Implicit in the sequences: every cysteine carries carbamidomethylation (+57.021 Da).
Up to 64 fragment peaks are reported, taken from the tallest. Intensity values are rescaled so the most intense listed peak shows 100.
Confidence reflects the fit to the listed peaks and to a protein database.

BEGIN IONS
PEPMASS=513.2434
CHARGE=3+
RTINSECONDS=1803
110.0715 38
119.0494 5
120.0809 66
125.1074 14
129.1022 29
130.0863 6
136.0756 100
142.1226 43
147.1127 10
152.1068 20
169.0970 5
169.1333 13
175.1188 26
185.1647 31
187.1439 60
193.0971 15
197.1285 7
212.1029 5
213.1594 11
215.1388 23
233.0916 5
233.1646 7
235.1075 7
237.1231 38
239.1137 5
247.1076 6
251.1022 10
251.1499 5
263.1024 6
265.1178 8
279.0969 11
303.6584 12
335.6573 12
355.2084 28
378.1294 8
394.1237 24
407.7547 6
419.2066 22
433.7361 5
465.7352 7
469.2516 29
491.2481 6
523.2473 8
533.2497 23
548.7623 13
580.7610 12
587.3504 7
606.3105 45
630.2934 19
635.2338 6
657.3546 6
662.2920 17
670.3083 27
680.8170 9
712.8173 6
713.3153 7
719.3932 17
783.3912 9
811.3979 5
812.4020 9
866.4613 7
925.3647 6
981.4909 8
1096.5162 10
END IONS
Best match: LTYDDFLHNPM(ox)R (99%)
PTMs: oxidation on M11
Precursor mass error: +3.4 ppm
Explained intensity: 75%
Protein match: GDP-L-fucose synthase (fcl, C7G786)
Position in protein: 304-315
Species: Roseburia intestinalis
Order not fixed by the main ion series: P10-M11
Matched peaks: {"y1": 175.12, "y3": 419.21, "y4": 533.25, "y5": 670.31, "y5^2": 335.66, "y6": 783.39, "y7^2": 465.74, "y8^2": 523.25, "y9^2": 580.76, "y10^2": 662.29, "y11^2": 712.82, "b2": 215.14, "y3-CH4SO": 355.21, "y4-CH4SO": 469.25, "y5-CH4SO": 606.31, "y5-CH4SO^2": 303.66, "y6-CH4SO": 719.39, "y7-CH4SO": 866.46, "y7-CH4SO^2": 433.74, "y8-CH4SO": 981.49, "y8-CH4SO^2": 491.25, "y9-CH4SO": 1096.52, "y9-CH4SO^2": 548.76, "y10-CH4SO^2": 630.29, "y11-CH4SO^2": 680.82, "b2-H2O": 197.13, "a2": 187.14, "internal NP": 212.10, "internal DF-CO": 235.11, "internal TY-CO": 237.12, "internal TY-H2O": 247.11, "internal YD-CO": 251.10, "internal LH": 251.15, "internal DF": 263.10, "internal TY": 265.12, "internal YD": 279.10, "internal DDF": 378.13, "internal YDD": 394.12, "immonium H": 110.07, "immonium F": 120.08, "immonium Y": 136.08, "y11^2 M+1": 713.32}

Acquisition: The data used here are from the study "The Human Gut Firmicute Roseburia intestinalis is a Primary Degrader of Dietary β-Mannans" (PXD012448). Species sampled: Roseburia intestinalis L1-82. Sample details: strain: L1-82; genome: PRJNA30005; medium: YCFA with 0.5% glucose; time: mid-exponential phase. Digestion of the proteins employed trypsin. Note that the data were acquired on Q Exactive with HCD fragmentation.